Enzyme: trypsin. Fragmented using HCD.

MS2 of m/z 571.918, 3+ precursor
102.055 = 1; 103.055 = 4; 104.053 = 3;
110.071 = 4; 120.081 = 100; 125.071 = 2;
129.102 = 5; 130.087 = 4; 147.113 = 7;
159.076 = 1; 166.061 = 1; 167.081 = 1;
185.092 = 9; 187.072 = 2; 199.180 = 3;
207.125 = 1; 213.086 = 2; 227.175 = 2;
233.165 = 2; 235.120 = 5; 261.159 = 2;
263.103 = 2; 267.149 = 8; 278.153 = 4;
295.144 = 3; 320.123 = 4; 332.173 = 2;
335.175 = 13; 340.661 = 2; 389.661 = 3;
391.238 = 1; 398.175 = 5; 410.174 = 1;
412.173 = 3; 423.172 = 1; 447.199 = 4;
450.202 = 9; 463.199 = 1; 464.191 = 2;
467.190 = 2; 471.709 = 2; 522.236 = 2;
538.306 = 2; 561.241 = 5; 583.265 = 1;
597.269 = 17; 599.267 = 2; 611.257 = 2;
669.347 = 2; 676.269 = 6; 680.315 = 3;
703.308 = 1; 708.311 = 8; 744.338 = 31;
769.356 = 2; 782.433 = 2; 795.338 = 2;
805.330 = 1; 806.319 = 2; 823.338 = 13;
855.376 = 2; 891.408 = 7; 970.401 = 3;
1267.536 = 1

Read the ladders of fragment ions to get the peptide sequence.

Neutral mass 1712.732 Da (precursor m/z 571.918, 3+).

y ladder, starting at 19.018 for water plus a proton, read from the C-terminus:
y1 147.113: +128.095 = K
y2 278.153: +131.040 = M
y3 335.175: +57.022 = G
y4 450.202: +115.027 = D
y5 597.269: +147.067 = F
y6 744.338: +147.069 = F
y7 891.408: +147.070 = F
y(n) 1267.536: +376.128 = an open gap
From the last y ion up to MH+: 446.20 = an open gap

Start at 1.007 (a proton) and follow the b series from the N-terminus:
b2 213.086: +212.079 = a gap that could be D + P
b4 447.199: +234.113 = a gap that could be A + Y, or F + S, or H + P
b5 561.241: +114.042 = N
b6 676.269: +115.028 = a mass that would fit D
b7 823.338: +147.069 = F
b8 970.401: +147.063 = F

From these steps alone: [gap 212.079][gap 234.113]N[gap 115.028]FFFFDGMK.

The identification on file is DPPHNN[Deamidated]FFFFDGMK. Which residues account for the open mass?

The gap of 212.079 is DP, calculated 212.080.
The gap of 234.113 is PH, calculated 234.112.
The gap of 115.028 is N[Deamidated], calculated 115.027.
Its calculated mass is 1712.729 Da, and the precursor gives 1712.732.

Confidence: probable, 90%
Not ruled out: DPPHN[Deamidated]NFFFFDGMK, unlikely, 10%
Identified fragments, assuming the first: [(104.05, "imm M"), (110.07, "imm H"), (120.08, "imm F"), (129.10, "y1-H2O"), (130.09, "y1-NH3"), (147.11, "y1"), (185.09, "a2"), (207.13, "internal PH-CO"), (213.09, "b2"), (235.12, "internal PH"), (263.10, "internal N[Deamidated]F"), (267.15, "internal FF-CO"), (278.15, "y2"), (295.14, "internal FF"), (320.12, "internal FDG"), (332.17, "internal PPH"), (335.18, "y3"), (410.17, "internal N[Deamidated]FF"), (412.17, "b7++"), (447.20, "b4"), (450.20, "y4"), (464.19, "internal PHNN[Deamidated]"), (467.19, "internal FFDG"), (561.24, "b5"), (597.27, "y5"), (611.26, "internal PHNN[Deamidated]F"), (676.27, "b6"), (708.31, "internal PPHNN[Deamidated]F"), (744.34, "y6"), (795.34, "a7"), (805.33, "b7-H2O"), (823.34, "b7"), (891.41, "y7"), (970.40, "b8"), (1267.54, "y10")]